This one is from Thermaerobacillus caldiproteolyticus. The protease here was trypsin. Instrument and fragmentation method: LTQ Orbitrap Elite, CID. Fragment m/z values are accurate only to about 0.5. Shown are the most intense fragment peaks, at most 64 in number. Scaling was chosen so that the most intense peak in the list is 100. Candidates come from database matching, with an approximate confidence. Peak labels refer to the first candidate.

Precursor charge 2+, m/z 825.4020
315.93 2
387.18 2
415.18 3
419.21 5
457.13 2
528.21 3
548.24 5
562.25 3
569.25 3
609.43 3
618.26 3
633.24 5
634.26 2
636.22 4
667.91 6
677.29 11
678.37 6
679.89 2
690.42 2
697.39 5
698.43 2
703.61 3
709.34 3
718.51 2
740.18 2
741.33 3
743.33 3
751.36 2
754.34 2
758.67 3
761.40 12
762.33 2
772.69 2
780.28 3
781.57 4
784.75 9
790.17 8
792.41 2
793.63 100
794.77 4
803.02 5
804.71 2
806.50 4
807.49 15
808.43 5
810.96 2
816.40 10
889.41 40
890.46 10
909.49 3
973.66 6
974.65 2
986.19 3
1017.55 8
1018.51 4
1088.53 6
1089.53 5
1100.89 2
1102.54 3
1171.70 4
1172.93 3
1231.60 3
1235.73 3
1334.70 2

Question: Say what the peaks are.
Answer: 415.18 (b4); 419.21 (y3); 548.24 (y4); 562.25 (b5); 618.26 (y10^2); 633.24 (b6); 634.26 (b6 M+1); 667.91 (y11^2); 677.29 (y5); 678.37 (y5 M+1); 741.33 (y12^2); 743.33 (b7-18); 761.40 (b7); 762.33 (b7 M+1); 792.41 (y6); 816.40 (p-18^2); 889.41 (y7); 890.46 (y7 M+1); 1017.55 (y8); 1018.51 (y8 M+1); 1088.53 (y9); 1102.54 (b10); 1231.60 (b11)

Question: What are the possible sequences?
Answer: APFVM[Oxidation]AKPDEEFPR, confident

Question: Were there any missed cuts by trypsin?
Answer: The peptide contains none.